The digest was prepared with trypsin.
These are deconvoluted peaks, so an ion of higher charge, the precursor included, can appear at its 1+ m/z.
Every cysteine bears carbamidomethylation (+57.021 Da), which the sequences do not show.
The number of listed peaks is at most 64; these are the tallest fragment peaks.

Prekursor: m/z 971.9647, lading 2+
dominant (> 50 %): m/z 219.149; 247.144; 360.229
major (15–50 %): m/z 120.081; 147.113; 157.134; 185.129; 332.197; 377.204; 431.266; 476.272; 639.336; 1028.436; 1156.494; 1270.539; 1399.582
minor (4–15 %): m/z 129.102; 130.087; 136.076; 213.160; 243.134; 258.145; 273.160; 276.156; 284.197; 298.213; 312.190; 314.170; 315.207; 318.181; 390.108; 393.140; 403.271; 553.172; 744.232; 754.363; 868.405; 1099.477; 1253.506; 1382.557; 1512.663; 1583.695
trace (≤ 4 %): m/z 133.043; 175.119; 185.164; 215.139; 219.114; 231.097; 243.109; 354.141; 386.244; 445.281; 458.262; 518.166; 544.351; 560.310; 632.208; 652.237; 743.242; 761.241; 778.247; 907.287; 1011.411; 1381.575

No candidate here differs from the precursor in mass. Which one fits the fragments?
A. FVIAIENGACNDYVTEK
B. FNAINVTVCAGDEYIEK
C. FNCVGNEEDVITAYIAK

Best fit: A

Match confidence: 99%
Annotation: 120.081 imm(F), 129.102 y(1)-H2O, 130.087 y(1)-NH3, 133.043 imm(C(cam)), 136.076 imm(Y), 147.113 y(1), 157.134 internal IA-CO, 185.129 internal IA, 185.164 internal VI-CO, 213.160 internal VI, 215.139 internal IE-CO, 219.149 a(2), 231.097 internal TE, 243.109 internal NGA, 243.134 internal IE, 247.144 b(2), 258.145 y(2)-H2O, 276.156 y(2), 284.197 internal VIA, 298.213 internal IAI, 314.170 internal AIE, 360.229 b(3), 377.204 y(3), 390.108 internal CND, 393.140 internal NDY, 403.271 a(4), 431.266 b(4), 458.262 y(4)-H2O, 476.272 y(4), 544.351 b(5), 553.172 internal CNDY, 639.336 y(5), 754.363 y(6), 868.405 y(7), 1011.411 y(8)-NH3, 1028.436 y(8), 1099.477 y(9), 1156.494 y(10), 1253.506 y(11)-NH3, 1270.539 y(11), 1381.575 y(12)-H2O, 1382.557 y(12)-NH3, 1399.582 y(12), 1512.663 y(13), 1583.695 y(14)